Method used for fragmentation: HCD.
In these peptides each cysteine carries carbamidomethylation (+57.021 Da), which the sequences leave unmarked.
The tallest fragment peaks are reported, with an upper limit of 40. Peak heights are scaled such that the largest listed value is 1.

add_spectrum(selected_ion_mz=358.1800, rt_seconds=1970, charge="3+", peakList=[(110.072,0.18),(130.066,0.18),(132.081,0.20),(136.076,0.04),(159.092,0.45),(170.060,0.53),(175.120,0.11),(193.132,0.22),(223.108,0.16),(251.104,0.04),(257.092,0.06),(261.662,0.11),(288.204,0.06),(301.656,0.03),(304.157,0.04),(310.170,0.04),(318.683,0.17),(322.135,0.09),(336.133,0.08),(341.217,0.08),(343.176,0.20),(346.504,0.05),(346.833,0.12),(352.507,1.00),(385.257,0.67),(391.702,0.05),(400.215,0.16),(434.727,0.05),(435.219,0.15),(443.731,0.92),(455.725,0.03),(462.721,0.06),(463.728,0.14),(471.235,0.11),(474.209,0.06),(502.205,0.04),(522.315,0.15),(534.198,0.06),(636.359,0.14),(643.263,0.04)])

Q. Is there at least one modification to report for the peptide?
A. No, there is none to report.

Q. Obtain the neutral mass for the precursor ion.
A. Using (m/z − 1.00728) × 3, the mass is 1071.518 Da.

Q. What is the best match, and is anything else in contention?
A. WSYNHPIR [90%]

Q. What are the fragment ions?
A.
- 175.120: y1
- 288.204: y2
- 385.257: y3
- 193.132: y3^2
- 522.315: y4
- 261.662: y4^2
- 636.359: y5
- 318.683: y5^2
- 400.215: y6^2
- 443.731: y7^2
- 310.170: y5-17^2
- 391.702: y6-17^2
- 434.727: y7-18^2
- 435.219: y7-17^2
- 534.198: b4-17
- 336.133: b5-17^2
- 352.507: precursor-17^3
- 223.108: int(SY-28)
- 251.104: int(SY)
- 502.205: int(SYNH)
- 110.072: immonium H
- 136.076: immonium Y
- 159.092: immonium W

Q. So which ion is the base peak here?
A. The peak at m/z 352.507 is assigned to precursor-17^3, which represents the whole peptide after loss of ammonia.